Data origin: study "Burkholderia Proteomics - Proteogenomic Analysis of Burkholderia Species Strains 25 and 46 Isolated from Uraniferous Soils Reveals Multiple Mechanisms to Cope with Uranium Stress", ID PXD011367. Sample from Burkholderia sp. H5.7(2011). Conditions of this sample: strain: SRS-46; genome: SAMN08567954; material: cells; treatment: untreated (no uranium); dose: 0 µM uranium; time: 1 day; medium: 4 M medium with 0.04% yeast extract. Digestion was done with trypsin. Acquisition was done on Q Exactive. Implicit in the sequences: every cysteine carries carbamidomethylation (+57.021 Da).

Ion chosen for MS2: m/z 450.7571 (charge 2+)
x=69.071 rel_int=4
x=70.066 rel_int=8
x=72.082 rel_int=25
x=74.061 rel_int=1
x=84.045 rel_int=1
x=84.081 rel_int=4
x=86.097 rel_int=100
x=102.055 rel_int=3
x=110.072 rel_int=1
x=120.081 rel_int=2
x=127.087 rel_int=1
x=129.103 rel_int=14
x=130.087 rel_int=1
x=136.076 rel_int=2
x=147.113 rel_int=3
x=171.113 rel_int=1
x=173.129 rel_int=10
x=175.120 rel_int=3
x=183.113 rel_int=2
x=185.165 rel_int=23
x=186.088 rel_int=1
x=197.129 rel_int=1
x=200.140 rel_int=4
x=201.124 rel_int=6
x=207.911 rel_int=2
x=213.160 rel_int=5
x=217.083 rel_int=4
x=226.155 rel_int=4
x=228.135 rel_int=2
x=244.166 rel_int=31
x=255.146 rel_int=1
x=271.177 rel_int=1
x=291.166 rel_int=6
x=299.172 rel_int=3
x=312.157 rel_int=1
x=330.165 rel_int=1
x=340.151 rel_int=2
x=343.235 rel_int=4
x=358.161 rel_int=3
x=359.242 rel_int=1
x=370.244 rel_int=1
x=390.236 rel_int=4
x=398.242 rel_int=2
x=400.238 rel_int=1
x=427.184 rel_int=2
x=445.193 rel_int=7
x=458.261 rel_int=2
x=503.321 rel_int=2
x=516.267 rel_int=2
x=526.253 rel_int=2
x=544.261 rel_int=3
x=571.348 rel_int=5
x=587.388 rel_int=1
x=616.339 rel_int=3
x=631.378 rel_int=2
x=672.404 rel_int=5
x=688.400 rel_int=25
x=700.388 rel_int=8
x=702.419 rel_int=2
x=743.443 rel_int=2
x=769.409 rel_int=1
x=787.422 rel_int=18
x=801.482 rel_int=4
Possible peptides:
- ISELDVPK, 99%
Elemental formula: C40H69N9O14 | Monoisotopic mass: 899.4964 Da | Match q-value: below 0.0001 | Stretches of unproven order: none
Annotation:
147.113 y1
244.166 y2
343.235 y3
458.261 y4
571.348 y5
700.388 y6
787.422 y7
201.124 b2
330.165 b3
129.103 y1-H2O
130.087 y1-NH3
226.155 y2-H2O
769.409 y7-H2O
183.113 b2-H2O
312.157 b3-H2O
173.129 a2
197.129 int(VP)
217.083 int(SE)
340.151 int(ELD-H2O)
358.161 int(ELD)
445.193 int(SELD)
70.066 imm P
72.082 imm V
84.045 imm E-H2O
84.081 imm K-NH3
86.097 imm L/I
102.055 imm E